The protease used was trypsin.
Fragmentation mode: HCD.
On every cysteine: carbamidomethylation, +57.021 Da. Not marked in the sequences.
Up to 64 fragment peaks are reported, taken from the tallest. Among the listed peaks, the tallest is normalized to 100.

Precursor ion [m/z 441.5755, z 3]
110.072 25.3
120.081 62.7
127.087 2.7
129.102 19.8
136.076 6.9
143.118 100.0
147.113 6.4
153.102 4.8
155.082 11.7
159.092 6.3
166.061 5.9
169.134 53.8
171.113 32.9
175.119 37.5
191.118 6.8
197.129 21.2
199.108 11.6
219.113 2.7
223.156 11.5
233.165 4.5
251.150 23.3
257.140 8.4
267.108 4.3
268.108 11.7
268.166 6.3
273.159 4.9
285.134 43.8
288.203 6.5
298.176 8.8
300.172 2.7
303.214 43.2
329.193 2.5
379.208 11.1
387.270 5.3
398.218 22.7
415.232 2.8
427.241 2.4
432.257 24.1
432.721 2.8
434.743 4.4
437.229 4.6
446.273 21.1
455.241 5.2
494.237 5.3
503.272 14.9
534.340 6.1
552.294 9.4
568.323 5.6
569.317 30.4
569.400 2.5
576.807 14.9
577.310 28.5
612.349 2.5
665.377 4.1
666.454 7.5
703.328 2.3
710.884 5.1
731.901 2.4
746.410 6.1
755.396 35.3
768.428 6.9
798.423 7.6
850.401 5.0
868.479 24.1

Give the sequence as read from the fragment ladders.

From precursor m/z 441.5755 and charge 3+, the neutral mass comes to 1321.705 Da.

y-ion series, C-terminus onward, starting at 19.018 (water plus a proton):
y1 175.119: +156.101 = R
y2 303.214: +128.095 = K
y3 432.257: +129.043 = E
y4 569.317: +137.060 = H
y5 755.396: +186.079 = W
y6 868.479: +113.083 = L/I
Beyond the last y ion, up to the whole peptide (MH+): 454.23 = an unread stretch

From a start of one proton (1.007), the b ions read from the N-terminal end:
b2 171.113: +170.106 = possibly A + V, or G + L/I (order not shown)
b4 455.241: +284.128 = possibly F + H (order not shown)
b5 568.323: +113.082 = L/I

That gives [170.106][284.128]LWHEKR; these steps do not settle the rest. L stands for leucine or isoleucine, which have the same mass.

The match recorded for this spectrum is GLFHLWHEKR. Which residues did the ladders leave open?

Gap 170.106 -> GL (170.106)
Gap 284.128 -> FH (284.127)
The peptide's calculated mass is 1321.704 Da.

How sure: 99%
Annotation:
  110.07 Imm-H
  120.08 Imm-F
  143.12 a2
  153.10 b2-H2O
  159.09 Imm-W
  171.11 b2
  175.12 y1
  223.16 internal HL-CO
  251.15 internal HL
  257.14 internal FH-CO
  267.11 internal HE
  285.13 internal FH
  300.17 b3-H2O
  303.21 y2
  398.22 internal LFH
  415.23 y3-NH3
  432.26 y3
  434.74 y6++
  437.23 b4-H2O
  455.24 b4
  503.27 y7++
  552.29 y4-NH3
  568.32 b5
  569.32 y4
  576.81 y8++
  755.40 y5
  868.48 y6